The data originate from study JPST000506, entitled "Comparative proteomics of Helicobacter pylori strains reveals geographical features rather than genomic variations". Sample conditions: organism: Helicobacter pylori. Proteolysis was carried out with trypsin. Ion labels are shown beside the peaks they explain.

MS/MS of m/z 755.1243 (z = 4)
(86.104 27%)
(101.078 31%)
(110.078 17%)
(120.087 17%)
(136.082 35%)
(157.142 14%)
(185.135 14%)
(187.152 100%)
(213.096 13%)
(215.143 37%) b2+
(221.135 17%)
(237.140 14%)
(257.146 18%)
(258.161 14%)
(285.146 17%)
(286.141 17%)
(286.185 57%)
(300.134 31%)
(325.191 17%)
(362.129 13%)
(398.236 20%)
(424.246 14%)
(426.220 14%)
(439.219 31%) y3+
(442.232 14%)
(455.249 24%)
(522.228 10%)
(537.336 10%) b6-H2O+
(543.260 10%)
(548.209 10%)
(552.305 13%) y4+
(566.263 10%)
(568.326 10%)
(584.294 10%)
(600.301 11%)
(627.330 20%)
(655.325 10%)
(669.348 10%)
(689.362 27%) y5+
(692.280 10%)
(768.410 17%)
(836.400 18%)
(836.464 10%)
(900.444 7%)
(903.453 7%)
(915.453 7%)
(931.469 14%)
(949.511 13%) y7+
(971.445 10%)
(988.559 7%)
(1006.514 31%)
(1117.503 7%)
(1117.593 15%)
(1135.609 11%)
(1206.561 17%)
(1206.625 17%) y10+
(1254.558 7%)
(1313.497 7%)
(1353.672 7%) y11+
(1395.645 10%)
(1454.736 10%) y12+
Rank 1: TIALVGLGDQDTYSETFAEGIFHIYEK
Match probability: 0.90
Modified residues: none | Molecular formula: C138H205N31O45 | Mass error: -0.8 ppm | Matched intensity: 16% | Backbone bonds with an ion: 8 of 26 | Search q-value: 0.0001 | Order not shown by the fragments: T1-I2, A3-E15, A18-G20, I21-F22, Y25-K27